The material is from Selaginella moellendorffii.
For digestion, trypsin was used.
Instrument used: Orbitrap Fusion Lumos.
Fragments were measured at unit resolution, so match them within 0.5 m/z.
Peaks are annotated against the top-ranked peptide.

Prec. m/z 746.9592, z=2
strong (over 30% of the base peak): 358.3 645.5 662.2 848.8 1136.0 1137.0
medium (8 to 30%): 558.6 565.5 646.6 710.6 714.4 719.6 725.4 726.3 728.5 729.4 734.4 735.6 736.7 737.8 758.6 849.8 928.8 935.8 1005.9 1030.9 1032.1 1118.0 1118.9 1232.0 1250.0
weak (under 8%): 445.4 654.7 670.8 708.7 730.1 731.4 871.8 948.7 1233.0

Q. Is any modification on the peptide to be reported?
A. The answer is no.

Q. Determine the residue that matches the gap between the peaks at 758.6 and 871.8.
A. That is a gap of 113.2, so it matches leucine or isoleucine (L/I) (residue mass 113.1).

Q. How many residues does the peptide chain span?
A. 15 residues long.

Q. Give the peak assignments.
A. 358.3 is y3 | 445.4 is y4 | 558.6 is y5 | 645.5 is y6 | 758.6 is y7 | 871.8 is y8 | 928.8 is y9 | 662.2 is y13^2 | 565.5 is b6 | 735.6 is b8 | 848.8 is b9 | 935.8 is b10 | 1136.0 is b12 | 1250.0 is b13 | 1030.9 is b11-H2O | 1118.0 is b12-H2O | 1232.0 is b13-H2O | 646.6 is y6 iso1 | 736.7 is b8 iso1 | 849.8 is b9 iso1 | 1118.9 is b12-H2O iso1 | 1137.0 is b12 iso1

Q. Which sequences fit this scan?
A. AVPLALGLLSISNPK (0.99)

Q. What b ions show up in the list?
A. b6, b8, b9, b10, b12 and b13.

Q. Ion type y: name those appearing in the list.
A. y3, y4, y5, y6, y7, y8, y9 and y13.

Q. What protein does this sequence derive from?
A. 26S proteasome non-ATPase regulatory subunit 2 homolog (SELMODRAFT_228162, D8RPE1), residues 662 to 676 (shared; other genes: 1).